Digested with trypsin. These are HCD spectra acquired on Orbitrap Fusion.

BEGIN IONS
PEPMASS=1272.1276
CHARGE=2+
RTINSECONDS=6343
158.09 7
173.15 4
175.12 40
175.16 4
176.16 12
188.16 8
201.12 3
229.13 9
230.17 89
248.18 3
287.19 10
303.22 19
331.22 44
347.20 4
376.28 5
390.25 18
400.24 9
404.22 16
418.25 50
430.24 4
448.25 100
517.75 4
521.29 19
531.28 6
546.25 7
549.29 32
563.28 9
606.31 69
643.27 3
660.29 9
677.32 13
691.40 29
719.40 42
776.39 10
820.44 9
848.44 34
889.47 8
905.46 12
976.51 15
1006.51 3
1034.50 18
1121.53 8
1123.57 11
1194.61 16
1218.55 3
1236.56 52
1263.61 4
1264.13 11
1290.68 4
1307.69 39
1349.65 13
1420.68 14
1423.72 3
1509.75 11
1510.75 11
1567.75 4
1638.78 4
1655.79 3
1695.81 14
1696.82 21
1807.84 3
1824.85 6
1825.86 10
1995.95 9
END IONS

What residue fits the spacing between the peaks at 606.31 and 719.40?
Measured gap 113.09 versus residue mass 113.08: a match to leucine or isoleucine (L/I).

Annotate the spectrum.
175.12: y1; 347.20: y3; 448.25: y4; 563.28: y5; 677.32: y6; 776.39: y7; 889.47: y8; 976.51: y9; 1123.57: y10; 1194.61: y11; 1307.69: y12; 1509.75: y14; 1638.78: y15; 1695.81: y16; 1824.85: y17; 331.22: b1; 418.25: b2; 549.29: b3; 606.31: b4; 719.40: b5; 848.44: b6; 905.46: b7; 1034.50: b8; 1121.53: b9; 1236.56: b10; 1349.65: b11; 1420.68: b12; 1567.75: b13; 158.09: y1-NH3; 229.13: y2-NH3; 430.24: y4-H2O; 546.25: y5-NH3; 660.29: y6-NH3; 1807.84: y17-NH3; 400.24: b2-H2O; 531.28: b3-H2O; 1218.55: b10-H2O; 303.22: a1; 390.25: a2; 521.29: a3; 691.40: a5; 820.44: a6; 1006.51: a8; 1263.61: precursor-NH3 2+; 201.12: internal-SL; 230.17: tag ion; 1510.75: y14 iso1; 1696.82: y16 iso1; 1825.86: y17 iso1

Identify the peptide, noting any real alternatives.
(tmt)-TSMGIEGESDIAFSLVNDTTAR
P(correct): 99%